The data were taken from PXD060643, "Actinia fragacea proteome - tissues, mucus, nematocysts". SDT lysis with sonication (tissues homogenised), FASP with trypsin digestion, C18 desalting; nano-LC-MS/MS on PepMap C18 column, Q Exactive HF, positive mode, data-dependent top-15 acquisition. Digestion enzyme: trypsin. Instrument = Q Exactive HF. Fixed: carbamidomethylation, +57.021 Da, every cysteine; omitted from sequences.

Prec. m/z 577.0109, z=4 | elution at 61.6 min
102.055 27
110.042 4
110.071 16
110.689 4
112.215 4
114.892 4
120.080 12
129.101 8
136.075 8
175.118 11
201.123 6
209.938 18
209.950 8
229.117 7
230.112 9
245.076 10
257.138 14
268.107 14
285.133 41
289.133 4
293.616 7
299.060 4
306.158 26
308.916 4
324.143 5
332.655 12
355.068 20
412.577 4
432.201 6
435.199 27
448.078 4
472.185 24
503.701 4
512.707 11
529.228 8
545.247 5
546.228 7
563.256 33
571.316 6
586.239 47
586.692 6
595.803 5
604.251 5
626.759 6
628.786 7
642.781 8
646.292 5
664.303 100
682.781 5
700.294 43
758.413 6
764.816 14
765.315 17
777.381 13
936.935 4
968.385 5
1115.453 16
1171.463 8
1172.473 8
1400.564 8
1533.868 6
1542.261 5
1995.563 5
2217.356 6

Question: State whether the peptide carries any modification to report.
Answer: The answer is no.

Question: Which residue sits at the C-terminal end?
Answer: Arginine, R.

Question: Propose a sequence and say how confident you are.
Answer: FHFGDHSDIDLDEITQEMR - high, 99%

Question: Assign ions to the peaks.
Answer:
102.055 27 imm E
110.042 4 n/a
110.071 16 imm H
110.689 4 n/a
112.215 4 n/a
114.892 4 n/a
120.080 12 imm F
129.101 8 n/a
136.075 8 n/a
175.118 11 y1
201.123 6 DI-28 internal
209.938 18 n/a
209.950 8 n/a
229.117 7 DI internal
230.112 9 TQ internal
245.076 10 DE internal
257.138 14 a2
268.107 14 n/a
285.133 41 b2
289.133 4 y2-17
293.616 7 n/a
299.060 4 n/a
306.158 26 y2
308.916 4 n/a
324.143 5 y5-17(2+)
332.655 12 y5(2+)
355.068 20 n/a
412.577 4 n/a
432.201 6 b3
435.199 27 y3
448.078 4 n/a
472.185 24 b8(2+)
503.701 4 n/a
512.707 11 n/a
529.228 8 n/a
545.247 5 y4-18
546.228 7 y4-17
563.256 33 y4
571.316 6 n/a
586.239 47 b10(2+)
586.692 6 n/a
595.803 5 n/a
604.251 5 b5
626.759 6 n/a
628.786 7 n/a
642.781 8 b11(2+)
646.292 5 y5-18
664.303 100 y5
682.781 5 n/a
700.294 43 b12(2+)
758.413 6 n/a
764.816 14 b13(2+)
765.315 17 b13(2+) iso1
777.381 13 y6
936.935 4 n/a
968.385 5 n/a
1115.453 16 n/a
1171.463 8 b10
1172.473 8 b10 iso1
1400.564 8 n/a
1533.868 6 n/a
1542.261 5 n/a
1995.563 5 n/a
2217.356 6 n/a

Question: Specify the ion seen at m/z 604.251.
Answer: The signal at m/z 604.251 corresponds to b5, namely the first 5 residues (FHFGD), charge 1+.

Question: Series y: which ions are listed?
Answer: y1, y2, y3, y4, y5 and y6.

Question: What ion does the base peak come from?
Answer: m/z 664.303 = y5; the last 5 residues (TQEMR), charge 1+.

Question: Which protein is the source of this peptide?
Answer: Actin-depolymerizing factor 3-like (LOC116290673, A0A6P8HLX2, Actinia tenebrosa), residues 122 to 140.